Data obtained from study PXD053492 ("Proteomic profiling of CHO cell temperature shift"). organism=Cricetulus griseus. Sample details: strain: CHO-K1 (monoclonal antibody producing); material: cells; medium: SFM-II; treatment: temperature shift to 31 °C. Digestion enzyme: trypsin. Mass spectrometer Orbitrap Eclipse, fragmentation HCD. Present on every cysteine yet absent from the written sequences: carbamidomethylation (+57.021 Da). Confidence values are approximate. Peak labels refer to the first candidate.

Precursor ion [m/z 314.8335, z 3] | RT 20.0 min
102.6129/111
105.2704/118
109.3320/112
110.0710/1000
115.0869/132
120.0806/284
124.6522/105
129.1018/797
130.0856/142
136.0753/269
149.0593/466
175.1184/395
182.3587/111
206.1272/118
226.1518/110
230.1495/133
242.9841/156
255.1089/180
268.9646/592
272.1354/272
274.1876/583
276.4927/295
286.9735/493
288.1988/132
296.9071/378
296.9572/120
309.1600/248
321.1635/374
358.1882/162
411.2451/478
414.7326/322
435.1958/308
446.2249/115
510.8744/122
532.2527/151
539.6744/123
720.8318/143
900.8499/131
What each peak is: 110.0710: immonium H, 136.0753: immonium Y, 175.1184: y1, 206.1272: y3++, 255.1089: b2-NH3, 272.1354: b2, 274.1876: y2, 276.4927: y6+++, 309.1600: parent-NH3+++, 411.2451: y3, 435.1958: b3, 532.2527: b4
Interpretation: DRYPHVR [0.99]
Mods: none; Molecular formula: C41H63N15O11; Monoisotopic mass: 941.4831 Da; Intensity explained: 42%; Observed mass: 941.479 Da